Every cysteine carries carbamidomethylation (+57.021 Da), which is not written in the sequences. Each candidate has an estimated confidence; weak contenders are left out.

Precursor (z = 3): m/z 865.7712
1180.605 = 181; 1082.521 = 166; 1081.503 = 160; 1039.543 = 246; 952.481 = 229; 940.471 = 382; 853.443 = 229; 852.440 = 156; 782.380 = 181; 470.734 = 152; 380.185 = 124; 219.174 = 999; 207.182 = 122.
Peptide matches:
1. KVSAEAGPAEVFTQVEGIFDEMLK (90%)
Formula: C116H183N27O38S
Monoisotopic mass: 2594.2938 Da
Mass error: -0.8 ppm
Share of listed intensity explained: 46%
Protein: adenylate kinase (DPMN_152544, A0A9D4FHM8)
Species: Dreissena polymorpha
Precursor neutral mass: 2594.292 Da
What each peak is: 782.380: y6, 952.481: y8, 1081.503: y9, 1180.605: y10, 940.471: b10, 470.734: b10(2+), 1039.543: b11

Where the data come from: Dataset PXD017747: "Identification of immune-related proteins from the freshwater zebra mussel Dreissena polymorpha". The sample under study is from Dreissena polymorpha. The study looks for immune proteins of the zebra mussel Dreissena polymorpha by exposing pooled hemolymph ex vivo for 4 h to the protozoan Cryptosporidium parvum or to RNA poly I:C (a virus mimic), against unexposed controls. Hemocytes and plasma were analysed separately by label-free shotgun proteomics, with five replicates per condition and compartment. Enzyme used for proteolysis: trypsin. Spectra were acquired on Q Exactive HF.